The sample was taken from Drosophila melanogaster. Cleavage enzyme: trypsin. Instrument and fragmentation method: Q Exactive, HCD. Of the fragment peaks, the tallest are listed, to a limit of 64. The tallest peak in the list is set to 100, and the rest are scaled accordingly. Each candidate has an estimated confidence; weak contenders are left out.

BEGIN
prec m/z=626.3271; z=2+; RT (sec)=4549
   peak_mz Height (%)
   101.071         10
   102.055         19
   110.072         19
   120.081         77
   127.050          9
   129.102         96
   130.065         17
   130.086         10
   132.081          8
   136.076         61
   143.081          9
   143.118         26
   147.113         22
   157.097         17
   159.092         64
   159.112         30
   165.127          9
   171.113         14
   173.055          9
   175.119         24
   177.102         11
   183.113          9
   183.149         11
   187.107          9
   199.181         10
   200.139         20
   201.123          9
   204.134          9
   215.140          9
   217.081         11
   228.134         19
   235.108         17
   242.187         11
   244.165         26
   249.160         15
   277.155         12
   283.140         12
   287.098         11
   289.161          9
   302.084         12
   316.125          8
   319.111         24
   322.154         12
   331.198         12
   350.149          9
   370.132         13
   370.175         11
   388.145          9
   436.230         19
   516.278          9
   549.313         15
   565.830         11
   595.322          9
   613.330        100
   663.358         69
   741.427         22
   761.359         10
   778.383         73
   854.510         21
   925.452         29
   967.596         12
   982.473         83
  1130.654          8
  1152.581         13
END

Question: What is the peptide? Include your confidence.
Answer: VGIGFN(deam)NIFNR
Confidence: 0.98

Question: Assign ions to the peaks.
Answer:
mz,ion
129.102,a2+
982.473,y8+
120.081,immonium F
778.383,y6+
663.358,y5+
925.452,y7+
175.119,y1+
228.134,int(GIG)
436.230,y3+
157.097,b2+
549.313,y4+
1152.581,y10+
242.187,a3+
761.359,y6-NH3+
289.161,y2+